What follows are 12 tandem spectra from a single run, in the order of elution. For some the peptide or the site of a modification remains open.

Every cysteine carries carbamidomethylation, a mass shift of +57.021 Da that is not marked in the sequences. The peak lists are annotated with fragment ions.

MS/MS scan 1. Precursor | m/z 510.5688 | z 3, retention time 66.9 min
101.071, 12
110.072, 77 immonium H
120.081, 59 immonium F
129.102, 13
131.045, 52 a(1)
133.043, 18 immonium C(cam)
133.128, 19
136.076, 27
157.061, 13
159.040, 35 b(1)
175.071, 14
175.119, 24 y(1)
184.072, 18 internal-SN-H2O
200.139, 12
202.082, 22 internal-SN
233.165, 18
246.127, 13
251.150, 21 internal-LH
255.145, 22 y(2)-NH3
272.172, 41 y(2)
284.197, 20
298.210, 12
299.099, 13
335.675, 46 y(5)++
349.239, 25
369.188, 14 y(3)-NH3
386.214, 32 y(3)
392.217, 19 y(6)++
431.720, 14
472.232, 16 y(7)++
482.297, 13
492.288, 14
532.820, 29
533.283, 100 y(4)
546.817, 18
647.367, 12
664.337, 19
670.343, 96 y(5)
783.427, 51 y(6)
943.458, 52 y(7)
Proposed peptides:
1. [Carbamyl]-DSNNLCLHFNPR (prob. 99%)
Mods: carbamylation on the N-terminus

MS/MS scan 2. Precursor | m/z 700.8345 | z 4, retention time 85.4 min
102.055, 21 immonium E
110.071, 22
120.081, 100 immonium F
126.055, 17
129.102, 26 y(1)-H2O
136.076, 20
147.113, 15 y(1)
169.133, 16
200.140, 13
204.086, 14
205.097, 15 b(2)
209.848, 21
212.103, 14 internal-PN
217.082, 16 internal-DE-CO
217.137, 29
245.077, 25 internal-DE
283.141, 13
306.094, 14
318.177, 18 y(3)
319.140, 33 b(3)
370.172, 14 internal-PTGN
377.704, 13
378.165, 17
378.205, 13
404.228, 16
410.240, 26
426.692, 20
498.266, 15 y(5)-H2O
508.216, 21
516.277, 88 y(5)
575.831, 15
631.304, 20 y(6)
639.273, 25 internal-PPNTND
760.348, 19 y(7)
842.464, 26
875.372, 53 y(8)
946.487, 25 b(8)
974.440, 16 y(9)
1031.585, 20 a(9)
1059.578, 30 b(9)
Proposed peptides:
1. FGNICVVRLPPNTNDEVDEDPTGNK (prob. 90%)
Mods: only the fixed ones

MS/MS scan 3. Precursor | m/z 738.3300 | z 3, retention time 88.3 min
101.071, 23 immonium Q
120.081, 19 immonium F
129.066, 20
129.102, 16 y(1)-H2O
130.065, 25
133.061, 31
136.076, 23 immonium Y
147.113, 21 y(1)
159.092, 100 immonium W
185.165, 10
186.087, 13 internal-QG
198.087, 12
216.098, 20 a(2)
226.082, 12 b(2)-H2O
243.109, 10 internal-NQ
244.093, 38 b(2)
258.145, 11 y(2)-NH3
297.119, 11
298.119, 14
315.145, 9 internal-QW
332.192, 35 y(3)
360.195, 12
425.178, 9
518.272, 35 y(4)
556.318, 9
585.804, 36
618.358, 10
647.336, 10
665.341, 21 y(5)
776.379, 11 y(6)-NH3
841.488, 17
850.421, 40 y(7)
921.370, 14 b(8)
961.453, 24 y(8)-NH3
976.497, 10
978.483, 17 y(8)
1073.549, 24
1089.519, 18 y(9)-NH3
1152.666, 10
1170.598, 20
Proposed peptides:
1. N[Deamidated]QSQGYNQWQQGQFWGQK (prob. 25%)
2. NQSQGYN[Deamidated]QWQQGQFWGQK (prob. 20%)
3. NQSQGYNQ[Deamidated]WQQGQFWGQK (prob. 20%)
4. NQSQ[Deamidated]GYNQWQQGQFWGQK (prob. 15%)
5. anything else (prob. 20%)
The peaks do not settle the modification site.
Further peaks fit a co-eluting peptide: VLM[Oxidation]LTLQNDPPSLETGVQDK/3 at m/z 738.72, with b(3) at 360.195 | y(6) at 647.336 | y(9) at 976.497 | y(10) at 1073.549 | y(11) at 1170.598

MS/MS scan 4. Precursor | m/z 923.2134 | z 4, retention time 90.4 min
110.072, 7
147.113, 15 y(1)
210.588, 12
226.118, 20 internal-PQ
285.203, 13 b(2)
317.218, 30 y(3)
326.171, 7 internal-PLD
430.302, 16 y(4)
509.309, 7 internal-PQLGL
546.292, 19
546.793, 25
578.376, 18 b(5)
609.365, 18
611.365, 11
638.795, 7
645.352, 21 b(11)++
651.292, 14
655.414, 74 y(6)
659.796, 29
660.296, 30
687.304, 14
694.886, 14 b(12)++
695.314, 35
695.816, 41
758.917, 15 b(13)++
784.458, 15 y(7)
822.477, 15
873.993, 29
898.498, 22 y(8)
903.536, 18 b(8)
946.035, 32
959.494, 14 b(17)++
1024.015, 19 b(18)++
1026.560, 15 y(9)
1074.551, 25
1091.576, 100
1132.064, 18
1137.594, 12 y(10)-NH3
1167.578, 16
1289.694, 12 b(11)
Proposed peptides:
1. RKPPVPLDWAEVQSQGEETNASDQQNEPQLGLK isolated at M+1 (prob. 85%)
2. RKPPVPLDWAEVQSQGEETN[Deamidated]ASDQQNEPQLGLK (prob. 5%)
Mods: none

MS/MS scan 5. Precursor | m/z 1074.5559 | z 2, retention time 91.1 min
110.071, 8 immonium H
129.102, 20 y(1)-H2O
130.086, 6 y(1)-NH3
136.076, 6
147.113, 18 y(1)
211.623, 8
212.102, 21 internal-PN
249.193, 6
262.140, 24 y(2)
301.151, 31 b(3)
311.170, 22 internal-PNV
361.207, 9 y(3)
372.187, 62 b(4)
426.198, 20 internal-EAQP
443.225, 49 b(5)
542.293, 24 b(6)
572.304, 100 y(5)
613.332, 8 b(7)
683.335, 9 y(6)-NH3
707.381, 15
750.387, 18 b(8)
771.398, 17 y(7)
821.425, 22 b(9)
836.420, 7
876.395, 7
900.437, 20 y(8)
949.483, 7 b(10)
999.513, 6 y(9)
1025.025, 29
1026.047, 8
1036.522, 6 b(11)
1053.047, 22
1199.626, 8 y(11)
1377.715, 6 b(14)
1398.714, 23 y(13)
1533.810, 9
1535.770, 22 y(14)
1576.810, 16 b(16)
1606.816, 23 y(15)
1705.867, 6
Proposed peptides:
1. [Carbamyl]-GSLAAVAHAQSLVEAQPNVDK (prob. 99%)
Mods: carbamylation on the N-terminus

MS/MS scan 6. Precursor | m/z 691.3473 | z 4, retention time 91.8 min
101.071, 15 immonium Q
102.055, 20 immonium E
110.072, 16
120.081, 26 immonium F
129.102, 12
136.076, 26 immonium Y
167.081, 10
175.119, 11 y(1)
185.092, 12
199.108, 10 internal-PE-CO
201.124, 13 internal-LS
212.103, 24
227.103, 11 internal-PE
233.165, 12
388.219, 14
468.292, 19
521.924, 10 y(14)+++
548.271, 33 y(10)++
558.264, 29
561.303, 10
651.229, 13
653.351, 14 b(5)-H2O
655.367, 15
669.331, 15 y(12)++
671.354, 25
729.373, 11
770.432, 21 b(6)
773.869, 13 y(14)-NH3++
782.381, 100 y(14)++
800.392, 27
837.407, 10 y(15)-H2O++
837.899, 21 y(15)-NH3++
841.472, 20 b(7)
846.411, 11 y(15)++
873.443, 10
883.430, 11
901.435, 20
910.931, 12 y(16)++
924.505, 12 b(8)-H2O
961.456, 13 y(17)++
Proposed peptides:
1. RWQLSVATEQPELEGPREGYGGFR (prob. 90%)
Mods: none

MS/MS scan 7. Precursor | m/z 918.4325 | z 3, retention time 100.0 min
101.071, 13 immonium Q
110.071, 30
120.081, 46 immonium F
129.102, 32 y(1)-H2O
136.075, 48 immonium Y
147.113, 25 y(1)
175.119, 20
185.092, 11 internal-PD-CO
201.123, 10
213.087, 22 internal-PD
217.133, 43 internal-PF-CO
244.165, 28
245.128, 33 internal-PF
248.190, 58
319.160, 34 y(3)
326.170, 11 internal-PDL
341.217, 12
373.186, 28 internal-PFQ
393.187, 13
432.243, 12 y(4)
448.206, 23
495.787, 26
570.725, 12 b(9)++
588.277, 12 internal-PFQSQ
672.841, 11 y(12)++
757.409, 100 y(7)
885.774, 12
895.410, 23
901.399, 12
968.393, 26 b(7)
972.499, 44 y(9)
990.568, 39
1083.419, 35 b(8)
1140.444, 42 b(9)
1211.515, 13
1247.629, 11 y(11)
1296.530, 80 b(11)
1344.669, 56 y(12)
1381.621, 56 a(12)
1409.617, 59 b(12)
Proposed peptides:
1. ICREMYDDGVGLPFQSQPDLIGDK (prob. 90%)
Mods: only the fixed ones

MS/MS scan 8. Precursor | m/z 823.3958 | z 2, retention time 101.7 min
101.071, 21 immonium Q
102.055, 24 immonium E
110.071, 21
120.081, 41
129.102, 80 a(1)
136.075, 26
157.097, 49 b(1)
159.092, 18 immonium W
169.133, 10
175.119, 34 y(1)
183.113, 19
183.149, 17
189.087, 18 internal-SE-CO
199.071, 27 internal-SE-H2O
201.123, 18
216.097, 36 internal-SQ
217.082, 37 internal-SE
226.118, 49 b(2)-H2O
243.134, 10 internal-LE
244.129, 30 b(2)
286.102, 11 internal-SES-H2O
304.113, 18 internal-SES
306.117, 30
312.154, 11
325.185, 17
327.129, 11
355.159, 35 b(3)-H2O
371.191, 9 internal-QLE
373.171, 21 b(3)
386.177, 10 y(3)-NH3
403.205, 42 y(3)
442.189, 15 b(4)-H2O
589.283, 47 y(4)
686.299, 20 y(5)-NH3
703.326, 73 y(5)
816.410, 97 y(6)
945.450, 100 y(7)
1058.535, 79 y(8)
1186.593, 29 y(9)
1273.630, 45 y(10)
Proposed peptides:
1. [Carbamyl]-LSESQLELNWNNR (prob. 99%)
Mods: carbamylation on the N-terminus

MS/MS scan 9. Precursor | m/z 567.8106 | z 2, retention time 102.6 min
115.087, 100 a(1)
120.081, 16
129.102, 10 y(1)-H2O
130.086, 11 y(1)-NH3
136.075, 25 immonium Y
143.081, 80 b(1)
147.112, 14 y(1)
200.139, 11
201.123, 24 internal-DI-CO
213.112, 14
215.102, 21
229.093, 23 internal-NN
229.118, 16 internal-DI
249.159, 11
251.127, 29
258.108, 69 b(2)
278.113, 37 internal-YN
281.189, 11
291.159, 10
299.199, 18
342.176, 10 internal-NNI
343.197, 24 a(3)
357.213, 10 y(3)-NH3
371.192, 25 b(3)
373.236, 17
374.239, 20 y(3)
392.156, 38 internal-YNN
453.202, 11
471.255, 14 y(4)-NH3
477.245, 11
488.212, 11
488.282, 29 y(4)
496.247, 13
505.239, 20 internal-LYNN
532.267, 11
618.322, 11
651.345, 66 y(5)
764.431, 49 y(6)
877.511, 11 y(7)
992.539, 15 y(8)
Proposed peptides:
1. [Carbamyl]-VDILYNNIK (prob. 99%)
Mods: carbamylation on the N-terminus

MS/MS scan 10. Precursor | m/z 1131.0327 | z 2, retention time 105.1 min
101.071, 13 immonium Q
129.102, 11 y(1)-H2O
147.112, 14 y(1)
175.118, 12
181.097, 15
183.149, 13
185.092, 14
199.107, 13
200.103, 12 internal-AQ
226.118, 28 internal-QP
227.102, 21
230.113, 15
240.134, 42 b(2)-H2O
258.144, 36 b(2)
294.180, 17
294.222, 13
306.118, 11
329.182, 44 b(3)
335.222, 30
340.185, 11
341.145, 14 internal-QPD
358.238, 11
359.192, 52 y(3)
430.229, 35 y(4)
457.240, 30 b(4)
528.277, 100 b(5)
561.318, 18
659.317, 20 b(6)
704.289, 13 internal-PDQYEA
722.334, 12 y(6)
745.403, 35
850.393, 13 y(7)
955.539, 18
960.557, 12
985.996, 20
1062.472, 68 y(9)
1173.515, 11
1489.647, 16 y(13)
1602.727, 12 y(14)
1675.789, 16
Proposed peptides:
1. [Carbamyl]-TLAQAMLNNAQPDQYEAPDK (prob. 99%)
Mods: carbamylation on the N-terminus

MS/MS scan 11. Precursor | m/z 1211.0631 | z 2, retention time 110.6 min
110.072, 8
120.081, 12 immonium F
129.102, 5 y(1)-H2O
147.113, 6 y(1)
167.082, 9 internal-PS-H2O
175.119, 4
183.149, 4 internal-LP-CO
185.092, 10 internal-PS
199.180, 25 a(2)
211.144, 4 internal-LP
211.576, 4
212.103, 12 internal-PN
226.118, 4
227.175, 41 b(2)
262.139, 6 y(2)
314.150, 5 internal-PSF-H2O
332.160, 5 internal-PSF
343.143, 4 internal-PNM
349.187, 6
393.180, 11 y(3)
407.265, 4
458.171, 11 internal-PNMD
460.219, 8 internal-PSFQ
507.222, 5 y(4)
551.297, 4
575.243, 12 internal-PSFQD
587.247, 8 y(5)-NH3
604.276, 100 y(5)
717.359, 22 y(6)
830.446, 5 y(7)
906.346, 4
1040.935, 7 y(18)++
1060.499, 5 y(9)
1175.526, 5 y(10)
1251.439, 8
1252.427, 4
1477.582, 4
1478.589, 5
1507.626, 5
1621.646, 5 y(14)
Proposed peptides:
1. ILLPSFQDSEDDDDILPNMDK isolated at M+1 (prob. 90%)
Mods: none

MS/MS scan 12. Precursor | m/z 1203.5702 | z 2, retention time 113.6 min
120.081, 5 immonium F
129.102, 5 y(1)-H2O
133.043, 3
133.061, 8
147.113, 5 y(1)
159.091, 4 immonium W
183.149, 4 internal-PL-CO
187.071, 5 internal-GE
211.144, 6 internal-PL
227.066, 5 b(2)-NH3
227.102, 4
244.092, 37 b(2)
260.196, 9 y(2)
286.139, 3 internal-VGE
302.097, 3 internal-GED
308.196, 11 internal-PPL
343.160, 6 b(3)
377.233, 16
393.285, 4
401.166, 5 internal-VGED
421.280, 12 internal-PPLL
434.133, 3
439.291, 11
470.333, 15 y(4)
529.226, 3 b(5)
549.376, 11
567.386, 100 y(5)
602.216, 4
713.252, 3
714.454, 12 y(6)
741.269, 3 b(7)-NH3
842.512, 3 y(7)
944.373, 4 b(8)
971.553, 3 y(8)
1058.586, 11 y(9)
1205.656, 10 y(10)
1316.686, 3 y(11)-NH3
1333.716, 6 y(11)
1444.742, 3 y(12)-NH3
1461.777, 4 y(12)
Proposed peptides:
1. DQVGEDNWQQFSEQFPPLLK isolated at M+1 (prob. 80%)
2. anything else (prob. 20%)

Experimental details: Species: Homo sapiens. Recorded for this sample: material: T lymphocyte nuclei; extract: TiO2 phosphopeptide enrichment; silac mix: resting vs IL-2 stimulated 5 min. Proteolysis: trypsin. For these spectra the fragmentation method was HCD.